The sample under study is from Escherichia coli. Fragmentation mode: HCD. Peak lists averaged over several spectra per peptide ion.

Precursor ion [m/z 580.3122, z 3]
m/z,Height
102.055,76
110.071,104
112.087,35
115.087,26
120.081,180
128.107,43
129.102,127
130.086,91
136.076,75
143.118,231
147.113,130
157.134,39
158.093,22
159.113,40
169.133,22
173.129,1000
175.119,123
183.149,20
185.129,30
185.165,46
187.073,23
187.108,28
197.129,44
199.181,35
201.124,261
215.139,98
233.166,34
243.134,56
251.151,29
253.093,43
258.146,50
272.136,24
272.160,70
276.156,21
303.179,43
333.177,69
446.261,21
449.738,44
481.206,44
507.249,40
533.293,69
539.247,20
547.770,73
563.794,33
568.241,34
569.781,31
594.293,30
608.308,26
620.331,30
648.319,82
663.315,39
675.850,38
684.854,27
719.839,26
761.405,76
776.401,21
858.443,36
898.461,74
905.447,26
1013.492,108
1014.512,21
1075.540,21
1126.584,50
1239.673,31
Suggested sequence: SIAVELIDHLDSLGEK (0.99)
Mods: none
Formula: C76H127N19O27
Calculated mass: 1737.9149 Da
Source protein: Quinolinate synthase (nadA, P11458)
Location: 157-172
Organism: Escherichia coli
Ion assignments: 102.055 = E immonium | 110.071 = H immonium | 129.102 = y(1)-H2O+ | 130.086 = y(1)-NH3+ | 147.113 = y(1)+ | 157.134 = int IA-CO | 173.129 = a(2)+ | 185.129 = int IA | 187.073 = int GE | 201.124 = b(2)+ | 215.139 = int EL-CO | 243.134 = int EL | 251.151 = int HL | 253.093 = int DH | 258.146 = y(2)-H2O+ | 272.160 = b(3)+ | 276.156 = y(2)+ | 333.177 = y(3)+ | 446.261 = y(4)+ | 449.738 = y(8)++ | 481.206 = int DHLD | 507.249 = y(9)++ | 533.293 = y(5)+ | 563.794 = y(10)++ | 620.331 = y(11)++ | 648.319 = y(6)+ | 675.850 = y(12)-H2O++ | 684.854 = y(12)++ | 761.405 = y(7)+ | 898.461 = y(8)+ | 1013.492 = y(9)+ | 1014.512 = y(9)+ isotope | 1126.584 = y(10)+